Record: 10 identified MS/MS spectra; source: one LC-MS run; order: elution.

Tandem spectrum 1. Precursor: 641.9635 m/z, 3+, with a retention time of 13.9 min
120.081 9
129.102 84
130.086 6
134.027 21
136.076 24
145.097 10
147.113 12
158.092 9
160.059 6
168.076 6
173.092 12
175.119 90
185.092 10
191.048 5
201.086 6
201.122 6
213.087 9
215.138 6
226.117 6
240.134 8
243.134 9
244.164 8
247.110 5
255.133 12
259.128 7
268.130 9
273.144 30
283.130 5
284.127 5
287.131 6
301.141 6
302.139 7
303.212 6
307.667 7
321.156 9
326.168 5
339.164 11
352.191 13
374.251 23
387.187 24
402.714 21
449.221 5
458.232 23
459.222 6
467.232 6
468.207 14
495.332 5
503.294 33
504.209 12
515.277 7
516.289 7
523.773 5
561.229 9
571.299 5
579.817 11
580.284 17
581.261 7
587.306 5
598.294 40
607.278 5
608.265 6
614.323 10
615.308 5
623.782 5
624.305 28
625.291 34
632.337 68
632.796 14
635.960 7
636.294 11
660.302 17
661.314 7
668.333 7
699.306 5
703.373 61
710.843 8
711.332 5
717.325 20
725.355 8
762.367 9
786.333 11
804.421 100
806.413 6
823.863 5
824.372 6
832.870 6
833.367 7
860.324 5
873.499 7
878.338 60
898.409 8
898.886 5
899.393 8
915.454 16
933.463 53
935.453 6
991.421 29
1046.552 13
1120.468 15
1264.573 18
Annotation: 804.421 is y7, 175.119 is y1, 632.337 is y5, 703.373 is y6, 878.338 is b8, 933.463 is y8, 503.294 is y4, 991.421 is b9, 374.251 is y3, 458.232 is y8-H2O^2+, 402.714 is y7^2+, 717.325 is b7, 1264.573 is y11, 660.302 is b6, 915.454 is y8-H2O, 1120.468 is b10, 632.796 is y11^2+, 352.191 is y6^2+, 1046.552 is y9, 173.092 is int(TA), 504.209 is b4, 636.294 is parent-NH3^3+, 614.323 is y5-H2O, 145.097 is int(TA-CO), 158.092 is y1-NH3, 243.134 is int(LE), 561.229 is b5, 710.843 is y13^2+, 307.667 is y5-H2O^2+, 833.367 is y15^2+ isotope, 635.960 is parent-H2O^3+, 215.138 is int(LE-CO), 201.086 is int(AE), 467.232 is y8^2+, 824.372 is y15-NH3^2+, 832.870 is y15^2+, 303.212 is y2, 860.324 is b8-H2O, 523.773 is y9^2+, 615.308 is y5-NH3, 699.306 is b7-H2O, 623.782 is y11-H2O^2+, 823.863 is y15-H2O^2+
First choice: KMEDGVGC[+58.0055]LETAEEAKR (90%)
Species: Mus musculus; Measured neutral mass: 1922.869 Da

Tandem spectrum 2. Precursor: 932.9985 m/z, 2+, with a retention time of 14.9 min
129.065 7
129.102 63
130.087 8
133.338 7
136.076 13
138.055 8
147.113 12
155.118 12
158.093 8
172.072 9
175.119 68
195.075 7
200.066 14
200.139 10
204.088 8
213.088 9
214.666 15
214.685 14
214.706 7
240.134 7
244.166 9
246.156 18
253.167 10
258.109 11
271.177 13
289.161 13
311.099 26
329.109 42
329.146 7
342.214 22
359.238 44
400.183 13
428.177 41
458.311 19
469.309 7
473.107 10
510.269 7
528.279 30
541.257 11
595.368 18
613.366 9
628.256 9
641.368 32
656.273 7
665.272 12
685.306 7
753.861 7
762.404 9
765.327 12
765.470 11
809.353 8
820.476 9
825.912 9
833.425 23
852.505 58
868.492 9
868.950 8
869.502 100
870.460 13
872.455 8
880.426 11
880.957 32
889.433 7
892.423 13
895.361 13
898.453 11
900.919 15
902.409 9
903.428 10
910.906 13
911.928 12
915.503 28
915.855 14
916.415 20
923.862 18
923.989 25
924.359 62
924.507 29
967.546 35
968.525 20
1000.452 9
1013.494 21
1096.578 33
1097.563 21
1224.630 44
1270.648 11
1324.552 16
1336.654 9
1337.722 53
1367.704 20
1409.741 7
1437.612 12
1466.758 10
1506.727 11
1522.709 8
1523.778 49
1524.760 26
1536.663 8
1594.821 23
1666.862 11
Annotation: 175.119 is y1, 852.505 is y8, 1337.722 is y12, 1523.778 is y14, 359.238 is y3, 1224.630 is y11, 967.546 is y9, 1096.578 is y10, 641.368 is b7, 528.279 is b6, 923.989 is parent-H2O^2+, 833.425 is y16^2+, 1594.821 is y15, 342.214 is b4, 1013.494 is b10, 458.311 is y4, 246.156 is y2, 595.368 is y5, 271.177 is b3, 258.109 is int(QE), 765.470 is y7, 1270.648 is b13, 898.453 is b9, 200.139 is b2, 253.167 is b3-H2O, 1466.758 is y13, 613.366 is a7, 762.404 is y14^2+, 868.950 is y17^2+, 158.093 is y1-NH3, 329.146 is int(AAGE), 510.269 is b6-H2O, 129.065 is int(AG)
First choice: KAAAGELQEDSGLHVLAR (99%)
Modified residues: none; Calculated mass: 1863.9803 Da; Error: +1.2 ppm; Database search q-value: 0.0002; Species: Mus musculus; Measured neutral mass: 1863.982 Da; Stretches of unproven order: G12-L13

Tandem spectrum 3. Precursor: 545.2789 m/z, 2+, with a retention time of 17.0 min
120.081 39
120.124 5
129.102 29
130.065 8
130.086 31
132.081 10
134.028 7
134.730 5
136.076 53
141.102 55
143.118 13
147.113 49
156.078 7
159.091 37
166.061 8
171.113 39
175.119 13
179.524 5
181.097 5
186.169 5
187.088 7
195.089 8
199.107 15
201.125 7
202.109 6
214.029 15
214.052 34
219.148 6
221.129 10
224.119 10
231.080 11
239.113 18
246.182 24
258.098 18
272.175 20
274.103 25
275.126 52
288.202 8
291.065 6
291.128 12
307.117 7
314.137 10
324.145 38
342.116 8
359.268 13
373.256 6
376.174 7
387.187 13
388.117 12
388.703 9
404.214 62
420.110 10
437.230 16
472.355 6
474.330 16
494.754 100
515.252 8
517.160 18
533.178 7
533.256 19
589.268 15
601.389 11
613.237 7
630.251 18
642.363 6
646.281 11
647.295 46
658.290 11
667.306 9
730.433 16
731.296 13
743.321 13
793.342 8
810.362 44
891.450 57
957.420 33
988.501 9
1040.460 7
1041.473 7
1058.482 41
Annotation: 494.754 is y8^2+, 891.450 is y7, 147.113 is y1, 171.113 is a2, 130.086 is y1-NH3, 129.102 is y1-H2O, 246.182 is y2, 517.160 is int(PC[+58.0055]EE), 730.433 is y6, 199.107 is b2, 359.268 is y3, 731.296 is b6, 388.117 is int(PC[+58.0055]E), 601.389 is y5, 420.110 is int(C[+58.0055]EE), 988.501 is y8, 342.116 is b3-H2O, 472.355 is y4, 181.097 is b2-H2O
First choice: TPC[+58.0055]EEILVK (90%)
Species: Mus musculus; Measured neutral mass: 1088.543 Da

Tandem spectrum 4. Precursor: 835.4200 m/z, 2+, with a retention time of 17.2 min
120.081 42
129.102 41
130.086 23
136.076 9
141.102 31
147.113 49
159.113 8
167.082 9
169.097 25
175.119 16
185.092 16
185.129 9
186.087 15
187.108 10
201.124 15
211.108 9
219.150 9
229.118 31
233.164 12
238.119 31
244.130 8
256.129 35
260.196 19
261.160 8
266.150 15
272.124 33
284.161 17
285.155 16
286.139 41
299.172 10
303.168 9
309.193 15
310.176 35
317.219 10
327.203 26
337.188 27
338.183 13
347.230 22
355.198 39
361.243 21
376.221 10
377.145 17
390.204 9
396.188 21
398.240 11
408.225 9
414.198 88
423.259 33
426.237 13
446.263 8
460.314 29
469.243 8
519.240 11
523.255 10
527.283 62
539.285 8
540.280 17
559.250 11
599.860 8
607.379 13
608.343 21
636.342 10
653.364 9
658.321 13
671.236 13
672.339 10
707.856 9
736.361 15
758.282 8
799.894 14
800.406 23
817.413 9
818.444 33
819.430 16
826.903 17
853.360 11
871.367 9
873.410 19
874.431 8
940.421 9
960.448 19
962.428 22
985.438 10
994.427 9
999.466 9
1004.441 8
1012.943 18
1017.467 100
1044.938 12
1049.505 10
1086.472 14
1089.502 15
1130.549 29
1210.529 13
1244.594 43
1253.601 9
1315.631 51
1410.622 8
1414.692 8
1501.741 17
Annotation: 1017.467 is y9, 1315.631 is y12, 147.113 is y1, 1244.594 is y11, 129.102 is y1-H2O, 355.198 is b4, 256.129 is b3, 238.119 is b3-H2O, 141.102 is a2, 229.118 is int(DL), 1130.549 is y10, 460.314 is y4, 337.188 is b4-H2O, 327.203 is a4, 169.097 is b2, 130.086 is y1-NH3, 347.230 is y3, 960.448 is y8, 260.196 is y2, 873.410 is y7, 1501.741 is y14, 540.280 is b6, 826.903 is parent-NH3^2+, 284.161 is int(PSV), 285.155 is int(VAN), 185.092 is int(PS), 266.150 is int(PSV-H2O), 186.087 is int(AN), 201.124 is int(LS), 736.361 is y6, 799.894 is y15^2+, 1210.529 is b12, 426.237 is b5, 658.321 is y12^2+, 398.240 is a5, 187.108 is int(SV), 299.172 is int(ANI), 636.342 is b7-NH3, 523.255 is b6-NH3, 167.082 is int(PS-H2O), 999.466 is y9-H2O, 408.225 is b5-H2O, 707.856 is y13^2+, 653.364 is b7, 1414.692 is y13, 469.243 is int(PSVAN), 1410.622 is b14, 159.113 is int(SV-CO)
First choice: APSVANIGSHC[+58.0055]DLSLK (90%)
Species: Mus musculus; Measured neutral mass: 1668.825 Da

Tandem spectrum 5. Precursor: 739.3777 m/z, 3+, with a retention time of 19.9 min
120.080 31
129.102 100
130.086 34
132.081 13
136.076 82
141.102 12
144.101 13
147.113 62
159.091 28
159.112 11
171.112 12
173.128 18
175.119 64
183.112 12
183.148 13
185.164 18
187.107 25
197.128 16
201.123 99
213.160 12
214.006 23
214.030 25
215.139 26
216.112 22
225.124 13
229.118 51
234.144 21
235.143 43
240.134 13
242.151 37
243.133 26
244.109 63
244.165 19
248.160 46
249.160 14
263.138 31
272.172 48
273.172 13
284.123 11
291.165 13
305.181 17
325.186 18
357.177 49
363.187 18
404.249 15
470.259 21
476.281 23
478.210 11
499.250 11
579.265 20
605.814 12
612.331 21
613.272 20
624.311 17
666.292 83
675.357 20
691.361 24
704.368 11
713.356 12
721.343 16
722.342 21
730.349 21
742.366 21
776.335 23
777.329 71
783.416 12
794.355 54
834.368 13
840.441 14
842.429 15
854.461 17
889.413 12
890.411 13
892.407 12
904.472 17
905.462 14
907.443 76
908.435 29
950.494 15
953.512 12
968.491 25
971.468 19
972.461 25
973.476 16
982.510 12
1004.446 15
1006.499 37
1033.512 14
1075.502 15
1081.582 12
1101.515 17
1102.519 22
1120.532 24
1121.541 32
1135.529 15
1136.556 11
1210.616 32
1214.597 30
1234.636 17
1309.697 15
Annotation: 129.102 is y1-H2O, 201.123 is a2, 666.292 is y6, 907.443 is y8, 777.329 is y7-NH3, 147.113 is y1, 794.355 is y7, 229.118 is b2, 357.177 is b3, 248.160 is y2, 1006.499 is y9, 130.086 is y1-NH3, 1210.616 is b11, 968.491 is b9, 776.335 is y7-H2O, 470.259 is b4, 579.265 is y5, 363.187 is y3, 1309.697 is b12, 950.494 is b9-H2O, 1135.529 is y10, 890.411 is y8-NH3, 291.165 is b5-NH3^2+, 605.814 is b11^2+, 889.413 is y8-H2O, 1081.582 is b10, 284.123 is int(PGE), 478.210 is y4
First choice: DLQIKPGESLEVIQSTDDTK (99%)
Modified residues: none; Calculated mass: 2215.1220 Da; Error: -4.8 ppm; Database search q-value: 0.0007; Species: Mus musculus; Measured neutral mass: 2215.111 Da; Stretches of unproven order: D1-L2, K5-S9

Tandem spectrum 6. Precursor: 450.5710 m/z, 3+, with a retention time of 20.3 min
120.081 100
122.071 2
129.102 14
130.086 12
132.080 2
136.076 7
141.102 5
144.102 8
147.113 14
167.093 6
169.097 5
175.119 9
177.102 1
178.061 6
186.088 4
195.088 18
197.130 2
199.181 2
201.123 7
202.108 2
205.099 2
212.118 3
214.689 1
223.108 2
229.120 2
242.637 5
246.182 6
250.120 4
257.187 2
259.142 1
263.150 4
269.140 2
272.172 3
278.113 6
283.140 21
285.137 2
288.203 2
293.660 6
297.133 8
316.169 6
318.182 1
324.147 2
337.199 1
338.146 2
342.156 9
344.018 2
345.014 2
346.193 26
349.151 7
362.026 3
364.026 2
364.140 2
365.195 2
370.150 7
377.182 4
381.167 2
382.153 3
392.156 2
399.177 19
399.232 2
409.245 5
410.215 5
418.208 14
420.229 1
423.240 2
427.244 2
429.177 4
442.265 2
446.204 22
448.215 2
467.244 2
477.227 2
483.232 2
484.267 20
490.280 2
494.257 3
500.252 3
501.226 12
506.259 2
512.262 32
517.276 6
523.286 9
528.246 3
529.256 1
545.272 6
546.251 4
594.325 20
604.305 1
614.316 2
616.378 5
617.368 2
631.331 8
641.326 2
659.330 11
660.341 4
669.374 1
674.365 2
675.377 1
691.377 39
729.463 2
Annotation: 120.081 is immonium F, 691.377 is y6, 512.262 is b5, 346.193 is y6^2+, 446.204 is int(PANY), 283.140 is int(PAN), 594.325 is y5, 484.267 is a5, 399.177 is b4, 195.088 is b2, 147.113 is y1, 129.102 is y1-H2O, 130.086 is y1-NH3, 659.330 is b6, 523.286 is y4, 342.156 is b3, 631.331 is a6, 136.076 is immonium Y, 349.151 is int(ANY), 246.182 is y2, 278.113 is int(NY), 545.272 is int(PANYV), 167.093 is a2, 141.102 is int(PA-CO), 409.245 is y3, 169.097 is int(PA), 250.120 is int(NY-CO), 186.088 is int(AN), 377.182 is int(NYV), 285.137 is int(HF), 324.147 is b3-H2O, 641.326 is b6-H2O, 506.259 is y4-NH3, 205.099 is int(FG), 381.167 is b4-H2O, 177.102 is int(FG-CO), 318.182 is int(FGL)
First choice: GHFGLFPANYVK (99%)
Modified residues: none; Calculated mass: 1348.6928 Da; Error: -1.2 ppm; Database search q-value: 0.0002; Species: Mus musculus; Measured neutral mass: 1348.691 Da; Stretches of unproven order: G1-H2

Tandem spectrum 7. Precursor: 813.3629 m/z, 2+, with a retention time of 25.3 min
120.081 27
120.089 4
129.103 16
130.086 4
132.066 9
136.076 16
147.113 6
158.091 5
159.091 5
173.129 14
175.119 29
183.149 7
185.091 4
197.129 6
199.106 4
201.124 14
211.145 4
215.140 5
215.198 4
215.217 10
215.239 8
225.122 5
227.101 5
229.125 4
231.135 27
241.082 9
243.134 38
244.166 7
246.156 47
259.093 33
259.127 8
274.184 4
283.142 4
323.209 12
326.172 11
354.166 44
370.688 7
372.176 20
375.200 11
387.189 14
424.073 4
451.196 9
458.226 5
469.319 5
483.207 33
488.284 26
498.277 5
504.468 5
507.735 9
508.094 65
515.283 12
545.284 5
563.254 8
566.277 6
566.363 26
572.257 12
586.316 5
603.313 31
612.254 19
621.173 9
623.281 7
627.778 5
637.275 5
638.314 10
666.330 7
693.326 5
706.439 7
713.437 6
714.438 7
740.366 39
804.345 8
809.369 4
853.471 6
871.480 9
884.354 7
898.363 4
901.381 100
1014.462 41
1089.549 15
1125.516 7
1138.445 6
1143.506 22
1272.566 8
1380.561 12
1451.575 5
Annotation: 901.381 is y7, 246.156 is y2, 354.166 is b3, 1014.462 is y8, 740.366 is y6, 243.134 is int(EL), 259.093 is int(EE), 483.207 is b4, 603.313 is y5, 175.119 is y1, 488.284 is y4, 1143.506 is y9, 372.176 is int(ELE), 612.254 is b5, 572.257 is y9^2+, 1380.561 is b11, 375.200 is y3, 326.172 is a3, 451.196 is y7^2+, 241.082 is b2, 507.735 is y8^2+, 563.254 is y9-H2O^2+, 1272.566 is y10, 804.345 is parent-H2O^2+, 1125.516 is y9-H2O, 884.354 is y7-NH3, 370.688 is y6^2+, 1138.445 is b9, 215.140 is int(EL-CO), 1451.575 is b12, 158.091 is y1-NH3, 693.326 is y11^2+, 225.122 is int(EL-H2O), 627.778 is y10-H2O^2+, 229.125 is y2-NH3
First choice: [-17.0265]-QELEEIC[+58.0055]HDLEAR (90%)
Species: Mus musculus; Measured neutral mass: 1624.711 Da

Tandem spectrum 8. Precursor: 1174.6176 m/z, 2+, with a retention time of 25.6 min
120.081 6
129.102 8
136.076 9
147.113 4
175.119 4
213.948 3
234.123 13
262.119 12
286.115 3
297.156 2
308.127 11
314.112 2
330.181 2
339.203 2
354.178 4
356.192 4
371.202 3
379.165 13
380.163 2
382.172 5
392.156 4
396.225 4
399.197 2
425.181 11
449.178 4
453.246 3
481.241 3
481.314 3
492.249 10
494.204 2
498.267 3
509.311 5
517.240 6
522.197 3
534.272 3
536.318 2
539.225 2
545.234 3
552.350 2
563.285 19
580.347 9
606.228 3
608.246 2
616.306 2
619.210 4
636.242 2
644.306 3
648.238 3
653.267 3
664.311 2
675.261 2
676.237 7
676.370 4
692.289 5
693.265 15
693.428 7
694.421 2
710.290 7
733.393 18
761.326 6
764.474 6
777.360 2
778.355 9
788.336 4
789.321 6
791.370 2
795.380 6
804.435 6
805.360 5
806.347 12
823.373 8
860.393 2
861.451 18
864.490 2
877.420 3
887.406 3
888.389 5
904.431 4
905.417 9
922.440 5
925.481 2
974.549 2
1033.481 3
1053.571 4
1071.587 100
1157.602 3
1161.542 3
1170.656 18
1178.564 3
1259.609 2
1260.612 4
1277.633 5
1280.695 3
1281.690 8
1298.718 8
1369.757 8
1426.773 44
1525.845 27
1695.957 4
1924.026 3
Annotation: 1071.587 is y11, 1426.773 is y15, 1525.845 is y16, 563.285 is y5, 733.393 is y7, 1170.656 is y12, 861.451 is y9, 693.265 is b7-NH3, 234.123 is a2, 379.165 is y3, 806.347 is b8-NH3, 262.119 is b2, 425.181 is b3, 308.127 is y2, 492.249 is y4, 136.076 is immonium Y, 905.417 is b9-NH3, 1298.718 is y13, 1281.690 is y13-NH3, 129.102 is y1-H2O, 1369.757 is y14, 823.373 is b8, 710.290 is b7, 795.380 is a8, 120.081 is immonium F, 804.435 is y8, 805.360 is b8-H2O, 509.311 is int(PLGAGI), 1277.633 is b13, 922.440 is b9, 904.431 is b9-H2O, 392.156 is int(YGGN), 676.370 is y6, 356.192 is int(VGAQ), 1695.957 is y18, 147.113 is y1, 1260.612 is b13-NH3, 396.225 is int(AQVP), 286.115 is int(GGNG), 1161.542 is b12-NH3, 1178.564 is b12, 1033.481 is b11-NH3, 653.267 is b6, 1924.026 is y21, 522.197 is b5-NH3, 339.203 is int(PLGA), 636.242 is b6-NH3, 1259.609 is b13-H2O, 539.225 is b5
First choice: NFYGGNGIVGAQVPLGAGIALAC[+58.0055]K (90%)
Species: Mus musculus; Measured neutral mass: 2347.221 Da

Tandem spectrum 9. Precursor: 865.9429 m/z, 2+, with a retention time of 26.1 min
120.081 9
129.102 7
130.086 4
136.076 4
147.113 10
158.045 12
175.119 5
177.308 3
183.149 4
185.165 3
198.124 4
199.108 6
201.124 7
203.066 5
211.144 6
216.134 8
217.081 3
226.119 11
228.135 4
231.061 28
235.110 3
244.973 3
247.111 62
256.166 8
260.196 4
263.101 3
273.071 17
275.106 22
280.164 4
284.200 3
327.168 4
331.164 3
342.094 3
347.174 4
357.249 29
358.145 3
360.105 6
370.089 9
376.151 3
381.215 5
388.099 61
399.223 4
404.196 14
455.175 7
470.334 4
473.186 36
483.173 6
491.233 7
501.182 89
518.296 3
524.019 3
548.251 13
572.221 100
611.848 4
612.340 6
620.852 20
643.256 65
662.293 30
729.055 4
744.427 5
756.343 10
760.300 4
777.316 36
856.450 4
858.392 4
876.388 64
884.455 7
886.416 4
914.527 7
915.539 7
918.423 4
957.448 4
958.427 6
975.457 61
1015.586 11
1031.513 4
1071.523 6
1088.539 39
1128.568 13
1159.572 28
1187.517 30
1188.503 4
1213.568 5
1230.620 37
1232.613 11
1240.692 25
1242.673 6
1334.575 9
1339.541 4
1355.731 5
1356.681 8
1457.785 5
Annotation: 247.111 is a2, 357.249 is y3, 1240.692 is y11, 275.106 is b2, 620.852 is y11^2+, 1015.586 is y9, 147.113 is y1, 129.102 is y1-H2O, 914.527 is y8, 612.340 is y11-NH3^2+, 744.427 is y6, 1355.731 is y12, 260.196 is y2, 130.086 is y1-NH3, 611.848 is y11-H2O^2+, 470.334 is y4, 358.145 is b3-H2O, 376.151 is b3
First choice: C[+58.0055]ITDPQTGLC[+58.0055]LLPLK (90%)
Species: Mus musculus; Measured neutral mass: 1729.871 Da

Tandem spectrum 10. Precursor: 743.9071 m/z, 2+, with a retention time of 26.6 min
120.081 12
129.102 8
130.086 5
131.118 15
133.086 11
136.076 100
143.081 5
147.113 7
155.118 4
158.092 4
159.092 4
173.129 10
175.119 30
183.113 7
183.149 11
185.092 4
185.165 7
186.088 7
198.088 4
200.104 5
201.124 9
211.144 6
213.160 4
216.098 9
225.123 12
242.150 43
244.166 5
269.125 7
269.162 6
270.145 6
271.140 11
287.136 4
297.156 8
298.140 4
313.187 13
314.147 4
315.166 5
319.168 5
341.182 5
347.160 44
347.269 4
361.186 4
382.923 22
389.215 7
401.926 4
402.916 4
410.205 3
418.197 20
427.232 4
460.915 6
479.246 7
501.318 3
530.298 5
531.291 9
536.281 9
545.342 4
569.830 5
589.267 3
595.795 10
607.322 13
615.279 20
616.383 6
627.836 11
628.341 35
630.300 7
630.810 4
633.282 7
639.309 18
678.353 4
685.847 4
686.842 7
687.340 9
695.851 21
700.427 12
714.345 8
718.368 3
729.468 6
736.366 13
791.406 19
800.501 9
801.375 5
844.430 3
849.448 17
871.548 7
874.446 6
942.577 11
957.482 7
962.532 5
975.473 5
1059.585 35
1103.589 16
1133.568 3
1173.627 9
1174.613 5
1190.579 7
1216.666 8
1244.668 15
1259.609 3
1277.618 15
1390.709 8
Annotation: 175.119 is y1, 1103.589 is y11, 942.577 is y10, 271.140 is b3, 800.501 is y8, 1216.666 is y12, 871.548 is y9, 729.468 is y7, 616.383 is y6, 143.081 is b2, 158.092 is y1-NH3, 545.342 is y5
First choice: AAQLC[+58.0055]AAALAAVLSR (90%)
Species: Mus musculus; Measured neutral mass: 1485.800 Da

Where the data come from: Taxonomy: Mus musculus. Sample details: material: bone marrow-derived macrophages; genotype: wild type; treatment: LPS plus ATP; dose: LPS 500 ng/mL, ATP 5 mM; extract: anti-ASC immunoprecipitation. Cleaved with trypsin. Data were collected with HCD fragmentation on Q Exactive HF.